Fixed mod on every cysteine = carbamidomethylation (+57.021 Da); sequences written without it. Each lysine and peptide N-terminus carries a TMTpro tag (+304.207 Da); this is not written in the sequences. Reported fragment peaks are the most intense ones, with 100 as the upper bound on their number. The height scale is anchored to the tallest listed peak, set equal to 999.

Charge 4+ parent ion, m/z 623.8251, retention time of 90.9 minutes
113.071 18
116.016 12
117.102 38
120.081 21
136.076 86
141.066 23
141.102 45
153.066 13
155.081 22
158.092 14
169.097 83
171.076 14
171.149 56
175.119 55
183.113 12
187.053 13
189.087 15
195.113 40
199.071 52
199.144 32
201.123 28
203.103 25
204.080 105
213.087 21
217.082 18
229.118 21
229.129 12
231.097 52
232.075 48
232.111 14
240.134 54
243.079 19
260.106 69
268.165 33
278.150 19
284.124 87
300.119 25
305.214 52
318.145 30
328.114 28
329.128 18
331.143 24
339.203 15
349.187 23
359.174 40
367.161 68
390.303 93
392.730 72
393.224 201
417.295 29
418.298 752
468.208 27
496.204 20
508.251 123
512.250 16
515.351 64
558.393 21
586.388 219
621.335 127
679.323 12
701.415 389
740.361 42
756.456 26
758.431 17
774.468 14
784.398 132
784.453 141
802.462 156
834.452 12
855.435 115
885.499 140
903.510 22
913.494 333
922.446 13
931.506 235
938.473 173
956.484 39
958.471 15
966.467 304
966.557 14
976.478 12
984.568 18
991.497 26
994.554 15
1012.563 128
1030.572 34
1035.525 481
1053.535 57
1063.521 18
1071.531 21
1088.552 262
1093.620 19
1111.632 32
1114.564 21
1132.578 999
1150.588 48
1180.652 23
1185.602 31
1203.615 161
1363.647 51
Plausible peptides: none found
Observed mass: 2491.271 Da

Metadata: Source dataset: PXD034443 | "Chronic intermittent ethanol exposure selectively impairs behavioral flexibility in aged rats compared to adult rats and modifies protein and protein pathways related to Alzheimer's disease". The sample derives from Rattus norvegicus. Experimental condition: material: hippocampus; time: aged (70 weeks old at start); tmt mix: ethanol gavage and water gavage rats; fraction: 23. The protease used was trypsin. Recorded on Q Exactive HF.